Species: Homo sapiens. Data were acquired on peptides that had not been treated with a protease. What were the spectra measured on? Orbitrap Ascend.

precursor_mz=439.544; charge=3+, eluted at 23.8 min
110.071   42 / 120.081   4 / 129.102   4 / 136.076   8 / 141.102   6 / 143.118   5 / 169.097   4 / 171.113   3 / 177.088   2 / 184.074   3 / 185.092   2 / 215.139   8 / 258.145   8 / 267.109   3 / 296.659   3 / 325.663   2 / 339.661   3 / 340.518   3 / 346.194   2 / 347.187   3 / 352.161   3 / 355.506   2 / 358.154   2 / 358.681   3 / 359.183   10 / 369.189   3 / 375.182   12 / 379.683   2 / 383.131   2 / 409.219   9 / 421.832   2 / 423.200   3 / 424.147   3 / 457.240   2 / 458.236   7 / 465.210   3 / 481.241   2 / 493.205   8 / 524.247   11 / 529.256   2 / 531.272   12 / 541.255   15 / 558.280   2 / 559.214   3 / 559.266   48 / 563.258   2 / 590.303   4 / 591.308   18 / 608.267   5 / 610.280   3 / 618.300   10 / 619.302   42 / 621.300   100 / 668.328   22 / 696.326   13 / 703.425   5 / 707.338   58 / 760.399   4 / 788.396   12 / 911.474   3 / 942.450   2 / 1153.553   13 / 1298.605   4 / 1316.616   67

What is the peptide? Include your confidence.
{"RSMPSHPDRAY": "high, 99%"}

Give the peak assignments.
409.22 y3, 524.25 y4, 621.30 y5, 379.68 y6^2, 423.20 y7^2, 942.45 y8, 375.18 b3, 559.27 b5, 696.33 b6, 358.15 b3-NH3, 541.26 b5-H2O, 339.66 b6-H2O^2, 347.19 a3, 531.27 a5, 668.33 a6, 1316.62 precursor, 185.09 internal PS, 369.19 internal PDR, 110.07 immonium H, 136.08 immonium Y

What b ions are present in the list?
b3, b5 and b6.

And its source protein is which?
Tumor necrosis factor ligand superfamily member 13 (TNFSF13, O75888), residues 198 to 208.

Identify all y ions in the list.
y3, y4, y5, y6, y7 and y8.